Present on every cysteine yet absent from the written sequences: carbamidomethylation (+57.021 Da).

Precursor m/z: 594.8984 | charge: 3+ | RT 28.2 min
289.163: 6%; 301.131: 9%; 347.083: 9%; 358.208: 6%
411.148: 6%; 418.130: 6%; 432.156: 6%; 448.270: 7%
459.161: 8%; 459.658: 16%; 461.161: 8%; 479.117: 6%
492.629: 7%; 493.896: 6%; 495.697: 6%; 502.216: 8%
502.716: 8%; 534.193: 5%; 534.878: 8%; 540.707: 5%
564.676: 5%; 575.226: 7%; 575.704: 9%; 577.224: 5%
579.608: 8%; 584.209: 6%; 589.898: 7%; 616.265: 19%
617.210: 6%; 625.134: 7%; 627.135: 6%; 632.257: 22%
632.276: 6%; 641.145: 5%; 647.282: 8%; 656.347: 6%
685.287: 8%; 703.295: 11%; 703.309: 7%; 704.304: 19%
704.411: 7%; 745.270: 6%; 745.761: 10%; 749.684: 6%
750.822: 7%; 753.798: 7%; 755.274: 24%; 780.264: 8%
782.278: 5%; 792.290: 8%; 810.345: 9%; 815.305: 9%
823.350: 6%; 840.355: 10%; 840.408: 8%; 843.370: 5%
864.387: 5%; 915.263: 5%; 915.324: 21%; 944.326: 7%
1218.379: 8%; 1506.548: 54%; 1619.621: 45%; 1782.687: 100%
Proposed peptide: Y(ph)LYMEYHSPDDNR (more likely than not); else YLY(ph)MEYHSPDDNR (less likely)
Protein: TGF-beta-activated kinase 1 and MAP3K7-binding protein 3 (TAB3, Q8N5C8)
Position in protein: 53-65
Protein's organism: Homo sapiens
Precursor neutral mass: 1781.673 Da
Annotation, assuming the first: 632.26: y10^2; 616.27: y5; 703.30: y6; 840.36: y7; 502.72: y8^2 13C; 780.26: b5; 502.22: y8^2; 685.29: y6-H2O; 584.21: b8^2; 289.16: y2; 540.71: b7^2

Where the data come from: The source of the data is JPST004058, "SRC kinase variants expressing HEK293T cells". This one is from Homo sapiens. Sample conditions: strain: HEK293T; material: cell lysate; extract: TiO2 phosphopeptide enrichment. Proteins were proteolysed with trypsin.